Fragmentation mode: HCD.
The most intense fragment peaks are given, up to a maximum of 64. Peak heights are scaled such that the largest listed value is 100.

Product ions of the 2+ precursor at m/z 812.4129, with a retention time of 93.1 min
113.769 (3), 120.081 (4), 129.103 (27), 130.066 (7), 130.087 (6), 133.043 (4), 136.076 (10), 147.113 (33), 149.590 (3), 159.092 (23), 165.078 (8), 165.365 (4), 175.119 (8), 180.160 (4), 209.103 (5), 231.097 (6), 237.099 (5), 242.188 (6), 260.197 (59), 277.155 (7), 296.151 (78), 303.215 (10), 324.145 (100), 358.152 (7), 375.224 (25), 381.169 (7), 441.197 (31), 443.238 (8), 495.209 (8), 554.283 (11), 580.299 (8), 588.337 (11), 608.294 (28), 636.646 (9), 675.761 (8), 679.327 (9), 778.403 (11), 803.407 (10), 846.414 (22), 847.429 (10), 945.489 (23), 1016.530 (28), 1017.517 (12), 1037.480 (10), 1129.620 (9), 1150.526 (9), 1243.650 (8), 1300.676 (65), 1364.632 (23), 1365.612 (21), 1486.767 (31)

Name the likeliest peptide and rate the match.
HWGNIAVEENVDLK (confidence 0.99)

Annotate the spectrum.
147.113 y1
260.197 y2
375.224 y3
588.337 y5
846.414 y7
945.489 y8
1016.530 y9
1129.620 y10
1243.650 y11
1300.676 y12
1486.767 y13
324.145 b2
381.169 b3
495.209 b4
608.294 b5
679.327 b6
778.403 b7
1150.526 b10
1364.632 b12
129.103 y1-H2O
130.087 y1-NH3
242.188 y2-H2O
296.151 a2
580.299 a5
803.407 precursor-H2O++
358.152 internal WGN
159.092 immonium W

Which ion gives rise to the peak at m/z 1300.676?
The peak at m/z 1300.676 belongs to y12, i.e. the last 12 residues (GNIAVEENVDLK), charge 1+.